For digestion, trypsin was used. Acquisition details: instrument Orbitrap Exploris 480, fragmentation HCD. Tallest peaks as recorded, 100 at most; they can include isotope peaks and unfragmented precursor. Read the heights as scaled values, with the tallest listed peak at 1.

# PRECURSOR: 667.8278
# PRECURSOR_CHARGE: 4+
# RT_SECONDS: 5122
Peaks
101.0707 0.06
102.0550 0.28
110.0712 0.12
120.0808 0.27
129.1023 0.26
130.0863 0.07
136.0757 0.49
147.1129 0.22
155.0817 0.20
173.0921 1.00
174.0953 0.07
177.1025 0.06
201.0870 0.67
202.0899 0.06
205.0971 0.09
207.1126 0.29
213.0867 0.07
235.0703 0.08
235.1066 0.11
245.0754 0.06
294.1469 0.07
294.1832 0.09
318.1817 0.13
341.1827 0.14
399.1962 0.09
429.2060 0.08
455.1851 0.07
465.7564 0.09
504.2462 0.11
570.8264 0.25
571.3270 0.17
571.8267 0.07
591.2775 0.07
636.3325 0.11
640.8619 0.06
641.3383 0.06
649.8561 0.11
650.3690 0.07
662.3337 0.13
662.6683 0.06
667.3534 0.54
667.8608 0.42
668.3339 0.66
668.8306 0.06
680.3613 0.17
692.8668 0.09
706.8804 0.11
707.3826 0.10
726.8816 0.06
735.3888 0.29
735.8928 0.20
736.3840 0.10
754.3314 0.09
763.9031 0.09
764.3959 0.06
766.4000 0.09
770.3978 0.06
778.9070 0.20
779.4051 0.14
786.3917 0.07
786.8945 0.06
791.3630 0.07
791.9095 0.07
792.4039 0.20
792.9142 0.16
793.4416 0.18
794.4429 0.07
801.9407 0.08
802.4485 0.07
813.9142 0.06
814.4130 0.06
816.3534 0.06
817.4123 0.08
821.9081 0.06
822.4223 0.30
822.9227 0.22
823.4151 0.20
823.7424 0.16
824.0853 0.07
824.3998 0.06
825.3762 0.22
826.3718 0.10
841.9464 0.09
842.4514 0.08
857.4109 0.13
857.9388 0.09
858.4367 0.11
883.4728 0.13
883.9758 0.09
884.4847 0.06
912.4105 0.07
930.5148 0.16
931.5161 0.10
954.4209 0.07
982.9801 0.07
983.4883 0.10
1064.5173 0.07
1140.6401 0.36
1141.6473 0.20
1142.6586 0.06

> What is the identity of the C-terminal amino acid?
Residue: lysine (K).

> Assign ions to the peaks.
mz,ion
102.0550,imm. E
110.0712,imm. H
120.0808,imm. F
129.1023,y1-H2O+
130.0863,y1-NH3+
136.0757,imm. Y
147.1129,y1+
173.0921,a2+
174.0953,a2+ iso1
201.0870,b2+
202.0899,b2+ iso1
207.1126,internal-YA-CO
213.0867,internal-PD
235.1066,internal-YA
294.1832,y2+
341.1827,internal-PDK
465.7564,y8++
504.2462,internal-PDKY
570.8264,y10++
571.3270,y10++ iso1
571.8267,y10++ iso2
591.2775,internal-PDKYS
640.8619,y12-H2O++
641.3383,y12-NH3++
649.8561,y12++
680.3613,y6+
706.8804,y13++
707.3826,y13++ iso1
726.8816,y14-NH3++
735.3888,y14++
735.8928,y14++ iso1
770.3978,y15-NH3++
778.9070,y15++
779.4051,y15++ iso1
791.3630,b7+
793.4416,y7+
794.4429,y7+ iso1
813.9142,y16-NH3++
814.4130,y16-NH3++ iso1
822.4223,y16++
822.9227,y16++ iso1
857.9388,y17++
858.4367,y17++ iso1
930.5148,y8+
931.5161,y8+ iso1
954.4209,b8+
982.9801,y19++
983.4883,y19++ iso1
1064.5173,y20++
1140.6401,y10+
1141.6473,y10+ iso1
1142.6586,y10+ iso2

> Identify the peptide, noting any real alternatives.
1. AEPDKYSYASSGNGTPLHLSGELFK, 99%

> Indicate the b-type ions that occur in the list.
b2, b7 and b8.